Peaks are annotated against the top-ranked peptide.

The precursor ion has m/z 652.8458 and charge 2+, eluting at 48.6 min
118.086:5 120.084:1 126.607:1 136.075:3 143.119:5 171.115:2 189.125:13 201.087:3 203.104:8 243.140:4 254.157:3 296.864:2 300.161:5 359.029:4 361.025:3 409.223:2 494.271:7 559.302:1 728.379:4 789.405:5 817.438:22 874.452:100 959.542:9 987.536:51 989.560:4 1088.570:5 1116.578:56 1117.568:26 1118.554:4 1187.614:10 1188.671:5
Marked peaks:
118.086	y1 +V
189.125	y2 +A
874.452	b8
987.536	b9 +L
494.271	b9++
1116.578	b10 +E
1187.614	b11 +A
171.115	y2-H2O
300.161	y3-H2O
959.542	a9
201.087	int EA
136.075	imm(Y)
Putative peptide: RPYTEGLGLEAV (strong, 90%)
PTMs: none
Formula: C58H93N15O19
Intensity explained: 71%
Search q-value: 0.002
From protein: Dihydrolipoyl dehydrogenase (Dld, Q9VVL7)
Protein's organism: Drosophila melanogaster
Measured neutral mass: 1303.677 Da
Cleavage: one end was not made by the enzyme
Residues the ladder does not order: R1-G8

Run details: The specimen is from Drosophila melanogaster. Recorded for this sample: strain: S2 cells; material: nuclear extract; extract: immunoprecipitation eluate. Proteolysis: trypsin. Instrument: Orbitrap Fusion Lumos.